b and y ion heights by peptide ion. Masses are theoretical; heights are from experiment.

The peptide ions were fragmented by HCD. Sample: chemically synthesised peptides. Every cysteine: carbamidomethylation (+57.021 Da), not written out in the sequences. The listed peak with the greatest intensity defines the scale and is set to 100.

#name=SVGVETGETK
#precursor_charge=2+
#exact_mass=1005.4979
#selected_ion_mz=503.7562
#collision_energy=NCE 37
147.11:8 y1
187.11:53 b2
244.13:33 b3
248.16:45 y2
343.20:1 b4
377.20:7 y3
434.22:27 y4
535.27:45 y5
664.31:44 y6
763.38:9 y7
820.40:100 y8

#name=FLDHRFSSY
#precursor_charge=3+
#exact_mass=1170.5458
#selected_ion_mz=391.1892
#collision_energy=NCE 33
182.08:100 y1
261.16:21 b2
269.11:16 y2
335.18:29 b5^2+
376.19:8 b3
398.69:19 y6^2+
408.71:17 b6^2+
452.23:20 b7^2+
456.20:11 y7^2+
495.74:4 b8^2+
512.75:5 y8^2+
513.25:6 b4
659.31:15 y5
669.35:18 b5
796.37:19 y6
816.42:5 b6
903.45:2 b7
911.40:8 y7

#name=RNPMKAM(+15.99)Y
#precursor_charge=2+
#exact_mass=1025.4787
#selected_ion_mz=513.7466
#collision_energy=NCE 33
182.08:54 y1
271.15:31 b2
329.12:40 y2
349.69:42 b6^2+
400.15:17 y3
423.21:15 b7^2+
499.24:73 b4
627.34:100 b5
698.38:71 b6
756.34:15 y6

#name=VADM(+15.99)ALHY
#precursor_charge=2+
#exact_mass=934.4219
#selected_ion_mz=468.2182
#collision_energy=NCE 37
171.11:17 b2
182.08:5 y1
286.14:5 b3
319.14:100 y2
377.68:3 b7^2+
432.22:11 y3
503.26:10 y4
650.30:6 y5
754.36:2 b7
765.32:7 y6
836.36:8 y7

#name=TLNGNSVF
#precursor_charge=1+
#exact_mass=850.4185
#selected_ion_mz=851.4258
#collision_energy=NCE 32
215.14:100 b2
265.15:30 y2
329.18:59 b3
386.20:29 b4
500.25:26 b5
587.28:50 b6
686.35:26 b7

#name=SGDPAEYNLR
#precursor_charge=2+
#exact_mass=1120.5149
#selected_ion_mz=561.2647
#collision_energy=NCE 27
145.06:6 b2
175.12:4 y1
260.09:16 b3
288.20:1 y2
357.14:2 b4
402.25:4 y3
428.18:3 b5
431.72:100 y7^2+
489.24:7 y8^2+
557.22:4 b6
565.31:15 y4
694.35:21 y5
765.39:21 y6
862.44:38 y7
977.47:2 y8
1034.49:1 y9

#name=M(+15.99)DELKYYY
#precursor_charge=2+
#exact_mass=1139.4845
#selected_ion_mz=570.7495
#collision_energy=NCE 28
182.08:100 y1
263.07:31 b2
345.14:25 y2
392.11:25 b3
505.20:12 b4
633.29:6 b5
636.30:12 y4
749.39:12 y5
796.35:38 b6
878.43:12 y6
959.42:25 b7
993.46:6 y7

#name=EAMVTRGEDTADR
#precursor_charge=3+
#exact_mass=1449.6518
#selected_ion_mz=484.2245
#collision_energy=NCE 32
175.12:29 y1
201.09:7 b2
290.15:3 y2
361.18:6 y3
460.22:11 y8^2+
462.23:20 y4
510.74:100 y9^2+
560.27:80 y10^2+
577.26:8 y5
625.79:48 y11^2+
661.31:11 y12^2+
763.32:7 y7

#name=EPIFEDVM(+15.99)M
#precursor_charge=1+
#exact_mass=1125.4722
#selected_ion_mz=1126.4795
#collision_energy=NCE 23
297.09:18 y2
340.19:2 b3
396.16:13 y3
487.26:12 b4
511.19:12 y4
616.30:23 b5
640.23:22 y5
731.32:25 b6
787.30:57 y6
830.39:100 b7
900.38:7 y7
977.43:51 b8
997.44:4 y8

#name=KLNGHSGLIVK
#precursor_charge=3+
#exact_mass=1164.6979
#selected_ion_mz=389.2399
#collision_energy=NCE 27
147.11:100 y1
246.18:32 y2
275.66:21 b5^2+
319.17:8 b6^2+
347.69:14 b7^2+
359.27:12 y3
377.23:16 y7^2+
404.23:50 b8^2+
405.75:16 y8^2+
413.25:7 b4
460.77:29 b9^2+
462.77:43 y9^2+
510.30:30 b10^2+
519.31:80 y10^2+
529.37:25 y5
550.31:8 b5
616.40:62 y6
694.36:8 b7
753.46:5 y7
807.45:32 b8
810.48:8 y8
920.53:17 b9

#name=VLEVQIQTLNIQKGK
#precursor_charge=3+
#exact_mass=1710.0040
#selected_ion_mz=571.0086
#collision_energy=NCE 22
213.16:18 b2
342.20:4 b3
515.31:1 y9^2+
571.85:3 y10^2+
635.88:7 y11^2+
685.41:18 y12^2+
687.41:1 y6
749.93:100 y13^2+
806.48:21 y14^2+

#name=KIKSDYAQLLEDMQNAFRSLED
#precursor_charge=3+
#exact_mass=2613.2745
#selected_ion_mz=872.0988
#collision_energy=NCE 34
134.04:24 y1
242.19:22 b2
263.09:27 y2
368.21:4 b6^2+
370.28:17 b3
376.17:4 y3
403.72:11 b7^2+
457.31:4 b4
463.20:4 y4
467.75:65 b8^2+
524.30:69 b9^2+
572.34:25 b5
580.84:23 b10^2+
619.30:54 y5
645.36:13 b11^2+
702.87:52 b12^2+
735.40:20 b6
766.37:70 y6
768.39:12 b13^2+
806.44:52 b7
832.42:10 b14^2+
837.41:59 y7
889.44:6 b15^2+
924.96:5 b16^2+
934.50:66 b8
951.45:100 y8
1047.58:52 b9
1076.55:6 b18^2+
1079.51:49 y9
1120.06:11 b19^2+
1160.67:13 b10
1176.60:12 b20^2+
1210.55:29 y10
1289.71:6 b11
1325.58:27 y11
1404.74:6 b12
1454.62:14 y12

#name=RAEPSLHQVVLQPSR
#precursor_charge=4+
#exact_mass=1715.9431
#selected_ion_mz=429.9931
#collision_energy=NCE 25
175.12:6 y1
180.11:9 y3^2+
262.15:4 y2
357.19:2 b3
359.20:78 y3
396.21:4 b7^2+
460.24:45 b8^2+
487.26:10 y4
509.78:86 b9^2+
559.31:100 b10^2+
600.35:6 y5
615.85:23 b11^2+
654.36:2 b6
679.88:2 b12^2+
791.42:4 b7

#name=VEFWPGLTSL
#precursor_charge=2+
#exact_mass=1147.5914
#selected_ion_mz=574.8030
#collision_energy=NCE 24
132.10:12 y1
219.13:37 y2
229.12:23 b2
320.18:16 y3
376.19:35 b3
490.29:4 y5
562.27:23 b4
587.34:100 y6
659.32:5 b5
716.34:4 b6
773.42:6 y7
829.42:17 b7
920.49:4 y8
930.47:17 b8
1017.50:6 b9